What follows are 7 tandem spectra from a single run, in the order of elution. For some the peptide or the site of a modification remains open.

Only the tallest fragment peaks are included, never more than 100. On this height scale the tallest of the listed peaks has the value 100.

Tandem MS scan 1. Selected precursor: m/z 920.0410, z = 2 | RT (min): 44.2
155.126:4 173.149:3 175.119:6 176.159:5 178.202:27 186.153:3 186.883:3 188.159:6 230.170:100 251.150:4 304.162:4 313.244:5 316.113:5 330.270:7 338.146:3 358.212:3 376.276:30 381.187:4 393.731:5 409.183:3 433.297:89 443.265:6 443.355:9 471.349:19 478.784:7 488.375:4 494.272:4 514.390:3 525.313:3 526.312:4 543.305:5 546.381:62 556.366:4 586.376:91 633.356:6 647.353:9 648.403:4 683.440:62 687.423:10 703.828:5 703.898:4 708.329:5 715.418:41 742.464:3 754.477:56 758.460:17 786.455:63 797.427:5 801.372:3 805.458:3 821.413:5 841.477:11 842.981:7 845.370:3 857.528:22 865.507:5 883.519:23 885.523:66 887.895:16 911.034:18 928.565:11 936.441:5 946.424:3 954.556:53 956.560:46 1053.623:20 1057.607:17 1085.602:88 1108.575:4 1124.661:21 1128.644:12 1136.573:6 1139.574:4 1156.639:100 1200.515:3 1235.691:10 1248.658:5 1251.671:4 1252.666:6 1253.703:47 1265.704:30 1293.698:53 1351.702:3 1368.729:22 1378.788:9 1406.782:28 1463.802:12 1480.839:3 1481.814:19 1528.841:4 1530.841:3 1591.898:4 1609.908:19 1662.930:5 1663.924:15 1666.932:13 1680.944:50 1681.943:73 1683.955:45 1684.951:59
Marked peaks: 376.28 -> y1, 433.30 -> y2, 546.38 -> y3, 683.44 -> y4, 754.48 -> y5, 883.52 -> y6, 954.56 -> y7, 1053.62 -> y8, 1124.66 -> y9, 1253.70 -> y10, 1368.73 -> y11, 1481.81 -> y12, 471.35 -> b2, 586.38 -> b3, 715.42 -> b4, 786.46 -> b5, 885.52 -> b6, 443.27 -> b6(2+), 956.56 -> b7, 478.78 -> b7(2+), 1085.60 -> b8, 543.31 -> b8(2+), 1156.64 -> b9, 1293.70 -> b10, 647.35 -> b10(2+), 1406.78 -> b11, 703.90 -> b11(2+), 1463.80 -> b12, 865.51 -> y6-H2O, 1235.69 -> y10-H2O, 1351.70 -> y11-NH3, 330.27 -> a1, 443.36 -> a2, 687.42 -> a4, 758.46 -> a5, 857.53 -> a6, 928.57 -> a7, 1057.61 -> a8, 1128.64 -> a9, 1265.70 -> a10, 1378.79 -> a11, 911.03 -> precursor-H2O(2+), 251.15 -> HL internal, 316.11 -> DEA internal, 338.15 -> EAH internal, 409.18 -> AEAH internal, 230.17 -> intact tag
Assignment: K(+229.16)LDEAVAEAHLGK(+229.16)
Confidence: high, 90%
Alternatives: (+229.16)-KLDEAVAEAHLGK(+229.16) (very low, 5%)

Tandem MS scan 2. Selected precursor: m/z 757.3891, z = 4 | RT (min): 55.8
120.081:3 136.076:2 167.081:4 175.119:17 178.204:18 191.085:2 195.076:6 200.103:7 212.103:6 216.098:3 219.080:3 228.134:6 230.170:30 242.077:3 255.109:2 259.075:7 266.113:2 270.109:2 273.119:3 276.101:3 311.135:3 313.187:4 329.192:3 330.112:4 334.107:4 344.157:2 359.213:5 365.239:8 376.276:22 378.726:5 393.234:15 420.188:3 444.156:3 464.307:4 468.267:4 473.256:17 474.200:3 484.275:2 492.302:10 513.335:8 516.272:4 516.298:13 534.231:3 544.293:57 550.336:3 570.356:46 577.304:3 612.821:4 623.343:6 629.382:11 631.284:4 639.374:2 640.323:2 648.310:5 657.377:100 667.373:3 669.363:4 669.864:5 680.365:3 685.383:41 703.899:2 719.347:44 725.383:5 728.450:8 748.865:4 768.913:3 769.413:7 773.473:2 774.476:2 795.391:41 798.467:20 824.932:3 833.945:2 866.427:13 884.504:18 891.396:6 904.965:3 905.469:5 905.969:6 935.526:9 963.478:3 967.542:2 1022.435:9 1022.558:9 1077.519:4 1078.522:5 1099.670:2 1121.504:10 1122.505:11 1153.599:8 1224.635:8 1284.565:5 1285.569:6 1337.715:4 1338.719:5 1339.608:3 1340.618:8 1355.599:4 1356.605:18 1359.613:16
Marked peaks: 376.28 -> y1, 513.34 -> y2, 570.36 -> y3, 685.38 -> y4, 798.47 -> y5, 935.53 -> y6, 468.27 -> y6(2+), 1022.56 -> y7, 1153.60 -> y8, 577.30 -> y8(2+), 1224.64 -> y9, 612.82 -> y9(2+), 1337.72 -> y10, 669.36 -> y10(2+), 768.91 -> y12(2+), 904.97 -> y15(2+), 359.21 -> b1, 473.26 -> b2, 544.29 -> b3, 657.38 -> b4, 884.50 -> b6, 667.37 -> y4-H2O, 967.54 -> b7-CH4SO, 516.30 -> a3, 629.38 -> a4, 191.09 -> M(+15.99)A-CO internal, 200.10 -> QA internal, 216.10 -> SQ internal, 219.08 -> M(+15.99)A internal, 228.13 -> VQ internal, 255.11 -> GSQ-H2O internal, 273.12 -> GSQ internal, 276.10 -> QM(+15.99) internal, 313.19 -> AQL internal, 334.11 -> M(+15.99)AD internal, 344.16 -> GSQA internal, 230.17 -> intact tag, 669.86 -> y10(2+) 13C, 769.41 -> y12(2+) 13C, 905.47 -> y15(2+) 13C, 905.97 -> y15(2+) 13C2, 1338.72 -> y10 13C
Assignment: (+229.16)-ENALVQM(+15.99)ADGSQAQLAMSHLN(+0.98)GHK(+229.16) with an M+1 precursor
Confidence: high, 90%
Alternatives: none

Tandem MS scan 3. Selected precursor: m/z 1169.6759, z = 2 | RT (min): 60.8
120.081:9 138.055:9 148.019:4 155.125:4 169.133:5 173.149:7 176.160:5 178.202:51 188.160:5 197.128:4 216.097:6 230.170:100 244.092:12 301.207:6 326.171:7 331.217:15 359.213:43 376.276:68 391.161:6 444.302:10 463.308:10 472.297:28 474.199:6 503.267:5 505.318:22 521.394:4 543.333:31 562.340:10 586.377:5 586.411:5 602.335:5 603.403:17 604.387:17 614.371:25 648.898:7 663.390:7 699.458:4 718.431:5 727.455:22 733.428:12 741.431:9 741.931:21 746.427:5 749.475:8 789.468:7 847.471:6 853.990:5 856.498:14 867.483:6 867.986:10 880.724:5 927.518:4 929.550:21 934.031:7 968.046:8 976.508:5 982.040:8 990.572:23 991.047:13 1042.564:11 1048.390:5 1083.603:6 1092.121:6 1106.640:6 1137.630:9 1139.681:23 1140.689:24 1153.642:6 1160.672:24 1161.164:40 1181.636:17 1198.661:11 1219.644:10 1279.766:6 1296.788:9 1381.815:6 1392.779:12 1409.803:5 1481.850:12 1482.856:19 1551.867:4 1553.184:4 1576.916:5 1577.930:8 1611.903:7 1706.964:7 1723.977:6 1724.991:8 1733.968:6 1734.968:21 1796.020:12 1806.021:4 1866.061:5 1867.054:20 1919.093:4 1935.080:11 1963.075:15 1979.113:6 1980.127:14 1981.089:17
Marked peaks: 376.28 -> y1, 505.32 -> y2, 604.39 -> y3, 733.43 -> y4, 929.55 -> y6, 1139.68 -> y8, 1481.85 -> y11, 741.43 -> y11(2+), 1723.98 -> y13, 1866.06 -> y15, 359.21 -> b1, 472.30 -> b2, 543.33 -> b3, 614.37 -> b4, 727.46 -> b5, 856.50 -> b6, 1042.56 -> b8, 1198.66 -> b9, 1733.97 -> b14, 867.48 -> b14(2+), 586.38 -> y3-H2O, 1706.96 -> y13-NH3, 1181.64 -> b9-NH3, 331.22 -> a1, 444.30 -> a2, 699.46 -> a5, 1160.67 -> precursor-NH3(2+), 326.17 -> PVE internal, 230.17 -> intact tag, 741.93 -> y11(2+) 13C, 867.99 -> b14(2+) 13C, 1140.69 -> y8 13C, 1161.16 -> precursor-NH3(2+) 13C, 1482.86 -> y11 13C, 1724.99 -> y13 13C, 1734.97 -> b14 13C, 1867.05 -> y15 13C
Assignment: (+229.16)-EIAALEGERPLPVEVEK(+229.16) with an M+1 precursor
Confidence: very high, 99%
Alternatives: none

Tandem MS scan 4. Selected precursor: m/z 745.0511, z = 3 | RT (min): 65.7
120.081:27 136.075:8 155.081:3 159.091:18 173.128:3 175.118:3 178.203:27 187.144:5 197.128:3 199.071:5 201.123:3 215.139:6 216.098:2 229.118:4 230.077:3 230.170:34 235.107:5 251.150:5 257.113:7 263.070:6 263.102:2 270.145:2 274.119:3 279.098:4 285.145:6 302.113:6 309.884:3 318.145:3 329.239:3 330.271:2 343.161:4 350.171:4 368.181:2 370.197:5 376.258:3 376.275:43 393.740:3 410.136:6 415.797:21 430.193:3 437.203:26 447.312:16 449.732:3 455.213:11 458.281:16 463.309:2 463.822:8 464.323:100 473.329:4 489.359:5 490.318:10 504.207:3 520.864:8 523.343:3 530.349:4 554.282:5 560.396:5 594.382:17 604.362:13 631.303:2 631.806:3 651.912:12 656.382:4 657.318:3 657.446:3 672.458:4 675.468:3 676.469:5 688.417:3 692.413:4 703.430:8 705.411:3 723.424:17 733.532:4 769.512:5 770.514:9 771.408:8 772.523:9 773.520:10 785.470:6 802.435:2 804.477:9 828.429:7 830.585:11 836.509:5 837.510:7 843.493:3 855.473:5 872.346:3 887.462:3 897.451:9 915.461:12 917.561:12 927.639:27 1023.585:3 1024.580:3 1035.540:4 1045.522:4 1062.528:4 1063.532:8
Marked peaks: 376.28 -> y1, 447.31 -> y2, 594.38 -> y3, 723.42 -> y4, 836.51 -> y5, 329.24 -> b1, 458.28 -> b2, 656.38 -> b4, 771.41 -> b5, 828.43 -> b6, 915.46 -> b7, 1062.53 -> b8, 705.41 -> y4-H2O, 897.45 -> b7-H2O, 887.46 -> a7, 410.14 -> FM(+15.99)D internal, 120.08 -> imm(F), 230.17 -> intact tag, 837.51 -> y5 13C, 1063.53 -> b8 13C
Assignment: (+229.16)-VEPTDGSFM(+15.99)DAIEFAK(+229.16) with an M+2 precursor
Confidence: very high, 99%
Alternatives: none

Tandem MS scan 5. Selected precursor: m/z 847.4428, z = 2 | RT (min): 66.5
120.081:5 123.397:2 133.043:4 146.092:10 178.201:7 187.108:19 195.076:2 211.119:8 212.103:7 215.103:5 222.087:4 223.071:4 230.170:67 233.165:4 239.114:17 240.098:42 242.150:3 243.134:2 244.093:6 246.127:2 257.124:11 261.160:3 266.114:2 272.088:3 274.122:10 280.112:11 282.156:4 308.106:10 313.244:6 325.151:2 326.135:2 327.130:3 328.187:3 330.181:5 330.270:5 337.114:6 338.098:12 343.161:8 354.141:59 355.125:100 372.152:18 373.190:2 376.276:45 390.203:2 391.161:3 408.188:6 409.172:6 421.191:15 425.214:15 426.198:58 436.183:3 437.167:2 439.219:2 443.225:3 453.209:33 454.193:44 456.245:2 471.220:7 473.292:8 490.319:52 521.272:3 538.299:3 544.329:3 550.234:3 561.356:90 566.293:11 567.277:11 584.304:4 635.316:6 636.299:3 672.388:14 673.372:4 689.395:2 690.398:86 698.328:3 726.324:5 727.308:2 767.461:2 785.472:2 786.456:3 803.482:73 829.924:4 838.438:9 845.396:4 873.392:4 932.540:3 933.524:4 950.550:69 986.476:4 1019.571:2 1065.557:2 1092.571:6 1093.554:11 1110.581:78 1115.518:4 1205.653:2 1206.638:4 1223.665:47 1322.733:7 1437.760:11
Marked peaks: 376.28 -> y1, 490.32 -> y2, 561.36 -> y3, 690.40 -> y4, 803.48 -> y5, 950.55 -> y6, 1110.58 -> y7, 1223.67 -> y8, 1322.73 -> y9, 1437.76 -> y10, 257.12 -> b2, 372.15 -> b3, 471.22 -> b4, 584.30 -> b5, 473.29 -> y2-NH3, 544.33 -> y3-NH3, 672.39 -> y4-H2O, 673.37 -> y4-NH3, 785.47 -> y5-H2O, 786.46 -> y5-NH3, 932.54 -> y6-H2O, 933.52 -> y6-NH3, 1092.57 -> y7-H2O, 1093.55 -> y7-NH3, 1205.65 -> y8-H2O, 1206.64 -> y8-NH3, 239.11 -> b2-H2O, 240.10 -> b2-NH3, 354.14 -> b3-H2O, 355.13 -> b3-NH3, 453.21 -> b4-H2O, 454.19 -> b4-NH3, 566.29 -> b5-H2O, 567.28 -> b5-NH3, 726.32 -> b6-H2O, 727.31 -> b6-NH3, 873.39 -> b7-H2O, 986.48 -> b8-H2O, 1115.52 -> b9-H2O, 443.23 -> a4, 838.44 -> precursor-H2O(2+), 187.11 -> DV-CO internal, 215.10 -> DV internal, 233.17 -> FL-CO internal, 243.13 -> LE internal, 244.09 -> QD internal, 246.13 -> LC(+57.02)-CO internal, 261.16 -> FL internal, 274.12 -> LC(+57.02) internal, 280.11 -> C(+57.02)F-CO internal, 308.11 -> C(+57.02)F internal, 328.19 -> DVL internal, 343.16 -> QDV internal, 373.19 -> VLC(+57.02) internal, 390.20 -> FLE internal, 421.19 -> LC(+57.02)F internal, 456.25 -> QDVL internal, 550.23 -> C(+57.02)FLE internal, 120.08 -> imm(F), 133.04 -> imm(C(cam)), 230.17 -> intact tag
Assignment: QQDVLC(+57.02)FLEANK(+229.16)
Confidence: very high, 99%
Alternatives: none

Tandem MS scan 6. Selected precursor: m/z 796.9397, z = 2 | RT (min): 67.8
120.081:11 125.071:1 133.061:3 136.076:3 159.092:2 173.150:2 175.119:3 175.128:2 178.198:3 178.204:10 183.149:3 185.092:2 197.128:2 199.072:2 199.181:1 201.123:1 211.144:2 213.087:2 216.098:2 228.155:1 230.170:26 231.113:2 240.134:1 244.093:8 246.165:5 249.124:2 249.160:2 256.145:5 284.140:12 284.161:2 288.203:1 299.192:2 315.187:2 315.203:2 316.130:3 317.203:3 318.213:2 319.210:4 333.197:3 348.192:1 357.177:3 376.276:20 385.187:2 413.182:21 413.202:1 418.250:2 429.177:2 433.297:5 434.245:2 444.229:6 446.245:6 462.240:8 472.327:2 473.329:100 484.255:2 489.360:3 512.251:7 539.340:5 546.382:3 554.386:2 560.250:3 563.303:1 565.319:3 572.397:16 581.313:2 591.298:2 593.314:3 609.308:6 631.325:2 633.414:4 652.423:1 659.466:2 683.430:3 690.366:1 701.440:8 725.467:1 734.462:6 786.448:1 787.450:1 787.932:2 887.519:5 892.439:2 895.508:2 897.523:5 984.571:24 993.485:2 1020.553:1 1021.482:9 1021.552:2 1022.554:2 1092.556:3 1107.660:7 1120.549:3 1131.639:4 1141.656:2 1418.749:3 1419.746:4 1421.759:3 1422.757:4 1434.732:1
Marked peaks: no ion series assigned
Assignment: unidentified

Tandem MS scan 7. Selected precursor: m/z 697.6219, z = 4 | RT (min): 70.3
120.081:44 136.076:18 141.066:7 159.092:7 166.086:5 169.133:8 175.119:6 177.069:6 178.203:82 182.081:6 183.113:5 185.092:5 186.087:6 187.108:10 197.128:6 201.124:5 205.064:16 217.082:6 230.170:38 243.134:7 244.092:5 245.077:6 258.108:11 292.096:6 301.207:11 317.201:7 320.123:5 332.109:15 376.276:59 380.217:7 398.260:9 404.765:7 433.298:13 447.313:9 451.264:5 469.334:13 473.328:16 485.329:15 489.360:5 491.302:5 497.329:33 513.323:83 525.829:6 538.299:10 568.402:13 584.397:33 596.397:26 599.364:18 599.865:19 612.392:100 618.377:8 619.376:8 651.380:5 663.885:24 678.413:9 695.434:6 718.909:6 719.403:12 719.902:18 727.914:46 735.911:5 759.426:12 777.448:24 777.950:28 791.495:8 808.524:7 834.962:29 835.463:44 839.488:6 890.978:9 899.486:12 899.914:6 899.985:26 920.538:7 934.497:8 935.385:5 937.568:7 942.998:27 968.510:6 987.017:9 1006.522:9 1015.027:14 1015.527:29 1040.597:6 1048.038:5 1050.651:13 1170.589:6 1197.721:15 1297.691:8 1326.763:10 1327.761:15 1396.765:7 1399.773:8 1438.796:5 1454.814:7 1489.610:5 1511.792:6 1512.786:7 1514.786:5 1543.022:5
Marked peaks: 376.28 -> y1, 695.43 -> y3, 808.52 -> y4, 404.77 -> y4(2+), 937.57 -> y5, 1050.65 -> y6, 525.83 -> y6(2+), 1197.72 -> y7, 599.36 -> y7(2+), 1326.76 -> y8, 663.89 -> y8(2+), 1454.81 -> y9, 727.91 -> y9(2+), 777.45 -> y10(2+), 834.96 -> y11(2+), 899.49 -> y12(2+), 943.00 -> y13(2+), 1015.03 -> y15(2+), 301.21 -> b1, 513.32 -> b3, 612.39 -> b4, 759.43 -> b5, 678.41 -> y3-NH3, 791.50 -> y4-NH3, 920.54 -> y5-NH3, 718.91 -> y9-H2O(2+), 719.40 -> y9-NH3(2+), 890.98 -> y12-NH3(2+), 1006.52 -> y15-NH3(2+), 839.49 -> b7-CH4SO, 1170.59 -> b10-CH4SO, 485.33 -> a3, 584.40 -> a4, 177.07 -> M(+15.99)G-CO internal, 205.06 -> M(+15.99)G internal, 217.08 -> SE internal, 243.13 -> LE internal, 245.08 -> ED internal, 258.11 -> QE internal, 292.10 -> M(+15.99)GS internal, 332.11 -> SED internal, 120.08 -> imm(F), 136.08 -> imm(Y), 230.17 -> intact tag, 599.87 -> y7(2+) 13C, 719.90 -> y9-NH3(2+) 13C, 777.95 -> y10(2+) 13C, 835.46 -> y11(2+) 13C, 1015.53 -> y15(2+) 13C, 1327.76 -> y8 13C
Assignment: (+229.16)-AP(+15.99)VVM(+15.99)GSSEDVQEFLEIYRK(+229.16)
Confidence: low, 60%
Alternatives: none

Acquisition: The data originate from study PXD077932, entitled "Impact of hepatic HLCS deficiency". The analysed material came from Mus musculus. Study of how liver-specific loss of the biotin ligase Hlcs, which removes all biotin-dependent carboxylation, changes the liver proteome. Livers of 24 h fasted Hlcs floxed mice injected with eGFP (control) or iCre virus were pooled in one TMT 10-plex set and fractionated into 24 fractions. Sample conditions: run type: fraction series; material: liver; genotype: Hlcs floxed; time: 24 h fasted; tmt mix: eGFP-injected control and iCre-injected Hlcs liver knockout; fraction: 14. Protease for the digest: trypsin. How were the spectra acquired? On Orbitrap Fusion Lumos, using HCD.